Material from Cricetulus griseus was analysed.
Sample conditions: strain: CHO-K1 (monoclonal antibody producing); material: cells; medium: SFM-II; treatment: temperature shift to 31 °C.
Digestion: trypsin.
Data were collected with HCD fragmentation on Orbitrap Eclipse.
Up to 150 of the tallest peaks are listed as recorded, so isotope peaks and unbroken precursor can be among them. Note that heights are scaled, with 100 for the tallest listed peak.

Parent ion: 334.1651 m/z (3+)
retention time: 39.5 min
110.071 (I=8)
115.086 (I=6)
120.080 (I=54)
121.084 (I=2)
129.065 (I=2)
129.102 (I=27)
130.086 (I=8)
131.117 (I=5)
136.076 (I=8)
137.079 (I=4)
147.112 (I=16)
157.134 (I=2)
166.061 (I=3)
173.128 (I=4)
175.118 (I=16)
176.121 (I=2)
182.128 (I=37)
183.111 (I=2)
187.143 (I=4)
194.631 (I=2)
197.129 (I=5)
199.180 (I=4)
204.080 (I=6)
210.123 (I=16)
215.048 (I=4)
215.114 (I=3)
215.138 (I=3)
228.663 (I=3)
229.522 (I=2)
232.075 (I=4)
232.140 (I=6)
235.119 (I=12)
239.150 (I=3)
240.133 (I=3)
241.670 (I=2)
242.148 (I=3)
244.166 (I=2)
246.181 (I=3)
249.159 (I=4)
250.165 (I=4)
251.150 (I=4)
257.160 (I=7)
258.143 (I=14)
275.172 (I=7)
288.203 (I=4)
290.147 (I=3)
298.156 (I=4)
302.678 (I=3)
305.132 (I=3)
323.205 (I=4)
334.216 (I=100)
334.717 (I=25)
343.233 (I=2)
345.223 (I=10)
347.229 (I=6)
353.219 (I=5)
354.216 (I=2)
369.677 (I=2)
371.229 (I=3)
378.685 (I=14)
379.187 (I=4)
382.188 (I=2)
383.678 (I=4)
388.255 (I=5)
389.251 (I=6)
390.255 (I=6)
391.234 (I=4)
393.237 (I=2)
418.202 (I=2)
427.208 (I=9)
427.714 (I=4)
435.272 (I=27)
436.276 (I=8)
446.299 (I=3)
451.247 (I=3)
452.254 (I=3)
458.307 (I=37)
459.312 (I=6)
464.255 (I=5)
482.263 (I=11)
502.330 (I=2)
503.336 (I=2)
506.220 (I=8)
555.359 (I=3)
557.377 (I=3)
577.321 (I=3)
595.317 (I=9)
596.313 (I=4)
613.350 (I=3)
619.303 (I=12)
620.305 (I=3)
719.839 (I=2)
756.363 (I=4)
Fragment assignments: 110.071 (H immonium); 120.080 (F immonium); 121.084 (F immonium+i); 175.118 (y1); 176.121 (y1+i); 290.147 (y2); 369.677 (y6-H2O(2+)); 378.685 (y6(2+)); 379.187 (y6(2+)+i); 382.188 (b3); 418.202 (y7-H2O(2+)); 427.208 (y7(2+)); 427.714 (y7(2+)+i); 506.220 (y4); 619.303 (y5); 620.305 (y5+i); 756.363 (y6)
Likeliest peptide: FPHLSEDR
Probability correct: 99%
Modifications: none
Calculated monoisotopic mass: 999.4774 Da
Share of listed intensity explained: 20%
Backbone bonds with an ion: 6 of 7
Residues the ladder does not order: S5-E6